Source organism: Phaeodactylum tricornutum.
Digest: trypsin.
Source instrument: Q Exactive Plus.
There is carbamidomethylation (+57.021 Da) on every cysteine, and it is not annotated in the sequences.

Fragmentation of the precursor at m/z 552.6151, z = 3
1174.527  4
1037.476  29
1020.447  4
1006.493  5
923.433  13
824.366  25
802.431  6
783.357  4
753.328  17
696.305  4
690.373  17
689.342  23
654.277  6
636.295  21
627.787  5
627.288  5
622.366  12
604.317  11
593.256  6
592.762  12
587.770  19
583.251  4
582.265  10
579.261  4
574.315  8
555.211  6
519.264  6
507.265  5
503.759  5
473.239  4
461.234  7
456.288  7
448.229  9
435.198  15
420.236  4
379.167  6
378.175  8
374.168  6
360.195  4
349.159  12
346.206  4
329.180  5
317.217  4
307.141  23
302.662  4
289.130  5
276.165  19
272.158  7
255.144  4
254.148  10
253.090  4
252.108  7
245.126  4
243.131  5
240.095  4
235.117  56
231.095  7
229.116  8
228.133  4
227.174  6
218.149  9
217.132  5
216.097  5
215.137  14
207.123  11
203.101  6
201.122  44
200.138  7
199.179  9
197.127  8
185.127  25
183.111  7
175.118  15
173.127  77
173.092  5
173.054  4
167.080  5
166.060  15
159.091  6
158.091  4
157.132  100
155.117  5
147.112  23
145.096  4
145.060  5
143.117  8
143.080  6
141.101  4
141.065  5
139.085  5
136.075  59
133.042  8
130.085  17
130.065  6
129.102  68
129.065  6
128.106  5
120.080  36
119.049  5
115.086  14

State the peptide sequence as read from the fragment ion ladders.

The precursor sits at m/z 552.6151 with charge 3+, so the neutral mass is 1654.823 Da.

y series read C-terminus first; origin at water plus a proton (19.018):
y1 147.112: +128.094 = K
y2 307.141: +160.029 = C(+57.02)
y3 378.175: +71.034 = A
y4 435.198: +57.023 = G
y5 582.265: +147.067 = F
y6 696.305: +114.040 = N
y7 753.328: +57.023 = G
y8 824.366: +71.038 = A
y9 923.433: +99.067 = V
y10 1037.476: +114.043 = N
y11 1174.527: +137.051 = H
Last y -> MH+ (whole peptide): 481.30 = a gap, left open

b ladder, read from the N-terminal end, beginning with a proton (1.007):
b2 185.127: +184.120 = a mass that would fit A + L/I
b3 272.158: +87.031 = S

Across the two ladders, b 272.158 to the complement of y 1174.527: 210.15 = a mass that would fit L/I + P

Putting the steps together: [184.120 Da]S[210.15 Da]HNVAGNFGACK. This is not a full sequence.

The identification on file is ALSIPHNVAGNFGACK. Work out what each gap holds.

184.120 = AL (calculated 184.121)
210.15 = IP (calculated 210.137)
The peptide's calculated mass is 1654.825 Da.

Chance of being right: 0.99
Annotation: 157.132 [a(2)] | 129.102 [y(1)-H2O] | 120.080 [imm. F] | 1037.476 [y(10)] | 185.127 [b(2)] | 824.366 [y(8)] | 307.141 [y(2)] | 147.112 [y(1)] | 636.295 [y(12)^2+] | 587.770 [y(11)^2+] | 130.085 [y(1)-NH3] | 753.328 [y(7)] | 435.198 [y(4)] | 923.433 [y(9)] | 349.159 [int. PHN] | 582.265 [y(5)] | 254.148 [b(3)-H2O] | 448.229 [int. PHNV] | 133.042 [imm. C(cam)] | 378.175 [y(3)] | 272.158 [b(3)] | 519.264 [int. PHNVA] | 627.787 [y(12)-NH3^2+] | 289.130 [y(2)-H2O] | 1174.527 [y(11)] | 579.261 [y(11)-NH3^2+] | 1020.447 [y(10)-NH3] | 696.305 [y(6)] | 228.133 [int. VAG]